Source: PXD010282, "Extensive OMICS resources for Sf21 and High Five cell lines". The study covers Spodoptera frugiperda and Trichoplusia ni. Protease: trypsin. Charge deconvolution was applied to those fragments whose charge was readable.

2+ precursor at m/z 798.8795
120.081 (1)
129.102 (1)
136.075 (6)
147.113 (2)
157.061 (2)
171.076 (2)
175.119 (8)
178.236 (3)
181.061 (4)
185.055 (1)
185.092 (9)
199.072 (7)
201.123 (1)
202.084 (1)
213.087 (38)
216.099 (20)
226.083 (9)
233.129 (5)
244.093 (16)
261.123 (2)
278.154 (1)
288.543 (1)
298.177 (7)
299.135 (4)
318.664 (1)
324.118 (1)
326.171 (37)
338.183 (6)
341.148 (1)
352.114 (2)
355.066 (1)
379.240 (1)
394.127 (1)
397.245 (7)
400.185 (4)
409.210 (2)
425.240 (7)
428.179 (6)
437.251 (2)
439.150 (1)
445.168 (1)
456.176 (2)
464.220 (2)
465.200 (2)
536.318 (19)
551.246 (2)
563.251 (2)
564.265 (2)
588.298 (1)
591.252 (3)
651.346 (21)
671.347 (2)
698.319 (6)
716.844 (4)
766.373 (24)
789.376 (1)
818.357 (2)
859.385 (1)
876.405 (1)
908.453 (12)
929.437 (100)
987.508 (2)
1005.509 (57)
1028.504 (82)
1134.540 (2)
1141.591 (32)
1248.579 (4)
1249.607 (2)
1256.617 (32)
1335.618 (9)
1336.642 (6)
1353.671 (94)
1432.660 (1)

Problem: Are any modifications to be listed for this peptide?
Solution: No, there is none to report.

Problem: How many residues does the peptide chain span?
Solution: 13 residues in total.

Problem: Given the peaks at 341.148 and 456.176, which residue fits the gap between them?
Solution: A gap of 115.028 fits aspartate (D), residue mass 115.027.

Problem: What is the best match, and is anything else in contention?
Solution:
1. NEPDIVYDDVVYR (99%)

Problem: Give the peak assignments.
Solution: 136.075 imm Y | 175.119 y1 | 185.092 PD-28 internal | 213.087 PD internal | 216.099 a2 | 226.083 b2-18 | 244.093 b2 | 324.118 b3-17 | 326.171 PDI internal | 338.183 y2 | 341.148 b3 | 394.127 YDD internal | 425.240 PDIV internal | 428.179 a4 | 437.251 y3 | 439.150 b4-17 | 456.176 b4 | 536.318 y4 | 551.246 b5-18 | 651.346 y5 | 766.373 y6 | 929.437 y7 | 1028.504 y8 | 1141.591 y9 | 1256.617 y10 | 1336.642 y11-17 | 1353.671 y11

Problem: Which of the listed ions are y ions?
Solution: y1, y2, y3, y4, y5, y6, y7, y8, y9, y10 and y11.

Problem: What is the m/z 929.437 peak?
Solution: The peak at m/z 929.437 comes from y7, that is, the last 7 residues (YDDVVYR), charge 1+.